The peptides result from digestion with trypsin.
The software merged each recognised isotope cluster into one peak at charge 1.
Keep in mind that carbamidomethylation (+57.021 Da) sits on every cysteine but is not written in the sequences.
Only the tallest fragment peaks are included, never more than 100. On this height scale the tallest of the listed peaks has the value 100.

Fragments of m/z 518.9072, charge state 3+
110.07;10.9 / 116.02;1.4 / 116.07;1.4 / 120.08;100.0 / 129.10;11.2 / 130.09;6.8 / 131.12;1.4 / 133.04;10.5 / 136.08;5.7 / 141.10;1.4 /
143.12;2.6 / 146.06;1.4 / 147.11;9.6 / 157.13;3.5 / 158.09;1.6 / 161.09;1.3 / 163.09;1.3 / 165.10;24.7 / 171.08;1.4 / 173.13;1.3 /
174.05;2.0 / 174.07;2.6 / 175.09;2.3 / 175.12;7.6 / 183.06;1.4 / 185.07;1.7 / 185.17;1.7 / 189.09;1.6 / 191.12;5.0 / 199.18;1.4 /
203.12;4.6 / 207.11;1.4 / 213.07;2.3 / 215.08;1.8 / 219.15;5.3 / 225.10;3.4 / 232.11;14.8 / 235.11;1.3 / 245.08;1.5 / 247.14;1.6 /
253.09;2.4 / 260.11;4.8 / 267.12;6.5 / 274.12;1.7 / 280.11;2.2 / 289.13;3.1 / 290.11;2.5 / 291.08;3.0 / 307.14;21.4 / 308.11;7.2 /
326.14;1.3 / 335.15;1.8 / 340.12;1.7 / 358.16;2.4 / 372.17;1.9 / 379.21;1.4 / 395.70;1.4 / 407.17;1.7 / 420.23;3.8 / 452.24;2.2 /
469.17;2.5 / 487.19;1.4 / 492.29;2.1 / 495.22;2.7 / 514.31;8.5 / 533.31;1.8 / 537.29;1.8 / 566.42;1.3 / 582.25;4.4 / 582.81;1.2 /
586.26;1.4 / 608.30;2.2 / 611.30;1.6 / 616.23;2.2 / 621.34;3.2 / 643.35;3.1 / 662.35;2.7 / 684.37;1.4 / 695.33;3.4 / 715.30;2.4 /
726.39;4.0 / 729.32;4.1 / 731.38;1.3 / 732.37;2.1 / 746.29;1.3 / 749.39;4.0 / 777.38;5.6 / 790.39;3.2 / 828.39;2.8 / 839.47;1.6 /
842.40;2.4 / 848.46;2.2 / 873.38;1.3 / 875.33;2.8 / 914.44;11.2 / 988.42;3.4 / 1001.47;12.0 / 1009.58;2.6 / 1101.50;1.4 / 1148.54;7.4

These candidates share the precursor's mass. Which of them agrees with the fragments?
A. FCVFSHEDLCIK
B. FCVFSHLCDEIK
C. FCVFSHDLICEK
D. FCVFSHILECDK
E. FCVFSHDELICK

Choice E (FCVFSHDELICK). Counting the matched b and y ions gives 9 for A, 7 for B, 8 for C, 7 for D and 11 for E.

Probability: 0.99
Fragment annotation: 147.11 [y(1)], 307.14 [y(2)], 420.23 [y(3)], 533.31 [y(4)], 662.35 [y(5)], 777.38 [y(6)], 914.44 [y(7)], 1001.47 [y(8)], 1148.54 [y(9)], 308.11 [b(2)], 407.17 [b(3)], 129.10 [y(1)-18], 130.09 [y(1)-17], 289.13 [y(2)-18], 290.11 [y(2)-17], 280.11 [a(2)], 207.11 [FS-28 internal], 219.15 [VF-28 internal], 225.10 [SH internal], 232.11 [CV-28 internal], 235.11 [FS internal], 245.08 [DE internal], 247.14 [VF internal], 253.09 [HD internal], 260.11 [CV internal], 274.12 [IC internal], 340.12 [SHD internal], 358.16 [DEL internal], 372.17 [FSH internal], 469.17 [SHDE internal], 487.19 [FSHD internal], 495.22 [HDEL internal], 110.07 [immonium H], 120.08 [immonium F], 133.04 [immonium C(cam)]